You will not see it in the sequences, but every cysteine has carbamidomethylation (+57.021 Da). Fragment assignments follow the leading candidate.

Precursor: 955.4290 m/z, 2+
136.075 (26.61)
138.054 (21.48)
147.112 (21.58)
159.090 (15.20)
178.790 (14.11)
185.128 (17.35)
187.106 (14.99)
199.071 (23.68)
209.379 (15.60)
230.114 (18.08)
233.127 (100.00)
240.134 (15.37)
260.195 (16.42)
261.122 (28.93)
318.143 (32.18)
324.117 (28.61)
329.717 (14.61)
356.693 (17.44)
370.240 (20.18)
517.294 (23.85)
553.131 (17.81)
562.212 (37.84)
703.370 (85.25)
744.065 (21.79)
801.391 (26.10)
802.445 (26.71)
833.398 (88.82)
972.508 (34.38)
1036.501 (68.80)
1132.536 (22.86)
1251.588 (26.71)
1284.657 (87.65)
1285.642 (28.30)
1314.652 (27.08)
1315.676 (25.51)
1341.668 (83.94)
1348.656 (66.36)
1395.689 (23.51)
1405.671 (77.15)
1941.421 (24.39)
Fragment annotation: Y immonium at 136.075, y1+ at 147.112, W immonium at 159.090, internal PY-CO at 233.127, y2+ at 260.195, internal PY at 261.122, internal PYG at 318.143, b3-H2O+ at 324.117, y3-H2O+ at 370.240, y4+ at 517.294, b5+ at 562.212, y5+ at 703.370, y14-CH4SO++ at 801.391, y6+ at 802.445, y14++ at 833.398, y8-CH4SO+ at 972.508, y8+ at 1036.501, y10+ at 1251.588, y11-CH4SO+ at 1284.657, y12-CH4SO+ at 1341.668, y11+ at 1348.656, y12+ at 1405.671
Likeliest peptide: EDPYGPSQSM[+15.9949]VWEQIK
Match confidence: 0.90
Mods: oxidation on M10
Mass error: -6.8 ppm
Matched intensity: 74%
Observed mass: 1908.843 Da
Order taken from the database: E1-D2, P3-Y4, S7-Q8, S9-M10, E13-Q14

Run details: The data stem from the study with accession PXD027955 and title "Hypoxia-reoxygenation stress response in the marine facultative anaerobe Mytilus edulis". Source species: Mytilus edulis. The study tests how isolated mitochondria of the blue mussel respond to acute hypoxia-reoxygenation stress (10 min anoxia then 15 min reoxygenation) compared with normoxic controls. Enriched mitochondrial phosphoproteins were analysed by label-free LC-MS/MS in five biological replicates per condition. Recorded for this sample: material: digestive gland mitochondria; extract: phosphoprotein enrichment; treatment: normoxic control. The digest was prepared with trypsin. Instrument: Q Exactive.